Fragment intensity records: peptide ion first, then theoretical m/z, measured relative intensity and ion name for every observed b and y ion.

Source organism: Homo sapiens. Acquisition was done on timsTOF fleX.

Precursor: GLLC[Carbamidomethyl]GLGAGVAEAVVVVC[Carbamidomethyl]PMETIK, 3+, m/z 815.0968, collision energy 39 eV
742.392|5 b8
773.404|1 y14++
799.413|3 b9
851.449|4 y16++
898.482|19 b10
915.479|3 y18++
969.519|15 b11
972.021|2 y19++
977.479|100 y8
1000.531|6 y20++
1076.548|62 y9
1080.547|3 y21++
1098.561|24 b12
1137.089|3 y22++
1169.598|6 b13
1175.616|5 y10
1268.667|2 b14
1274.685|2 y11
1474.764|3 y13

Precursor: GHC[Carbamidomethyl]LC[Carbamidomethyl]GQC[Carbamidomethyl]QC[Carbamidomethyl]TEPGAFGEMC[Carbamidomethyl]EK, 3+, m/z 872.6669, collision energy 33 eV
813.313|22 b7
900.359|100 y7
902.344|20 y15++
932.355|83 b16++
971.396|83 y8
973.344|27 b8
1028.418|17 y9
1101.402|59 b9
1125.470|39 y10
1170.923|17 b20++

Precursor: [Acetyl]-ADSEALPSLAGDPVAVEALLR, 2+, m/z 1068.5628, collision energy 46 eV
445.157|28 b4
813.362|11 b8
926.447|40 b9
967.594|100 y9
997.484|46 b10
1082.620|25 y10
1139.642|40 y11

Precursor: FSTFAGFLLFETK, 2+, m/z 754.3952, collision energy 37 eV
637.356|21 y5
897.508|18 y7
954.529|73 y8
1025.567|100 y9
1172.635|8 y10
1273.683|14 y11

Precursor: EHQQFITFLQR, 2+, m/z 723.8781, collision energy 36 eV
664.378|73 y5
670.294|100 b5
783.378|20 b6
884.426|37 b7
924.530|46 y7
1052.589|78 y8
1144.579|71 b9
1180.647|42 y9

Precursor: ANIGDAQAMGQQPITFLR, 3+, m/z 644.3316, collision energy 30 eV
536.319|93 y4
872.393|51 b9
873.454|75 y16++
874.515|56 y7
929.415|87 b10
1002.573|42 y8
1057.473|44 b11
1059.595|100 y9

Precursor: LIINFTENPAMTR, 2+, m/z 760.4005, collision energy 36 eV
689.340|38 y6
818.383|62 y7
919.430|81 y8
945.504|91 b8
1066.499|72 y9
1180.542|100 y10

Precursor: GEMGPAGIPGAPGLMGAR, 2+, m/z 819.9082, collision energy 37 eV
772.413|100 y8
926.488|85 y10
938.440|58 b11
1039.572|46 y11
1096.593|51 y12

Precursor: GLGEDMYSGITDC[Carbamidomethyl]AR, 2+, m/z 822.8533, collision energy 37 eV
622.261|100 y5
766.308|17 b7
792.367|82 y7
853.340|13 b8
879.399|30 y8
910.361|95 b9
1023.445|56 b10
1042.462|39 y9

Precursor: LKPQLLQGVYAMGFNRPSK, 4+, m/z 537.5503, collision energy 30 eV
805.432|77 y7
878.546|96 b8
936.472|100 y8
977.614|46 b9
1007.509|56 y9

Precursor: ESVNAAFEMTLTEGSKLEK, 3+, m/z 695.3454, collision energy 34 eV
661.388|100 y6
790.430|43 y7
792.403|53 y14++
848.378|43 b8
848.398|40 b16++
884.943|50 y16++
891.478|10 y8
934.477|70 y17++
969.462|24 b18++
977.993|61 y18++
1004.562|42 y9
1105.610|18 y10
1236.650|19 y11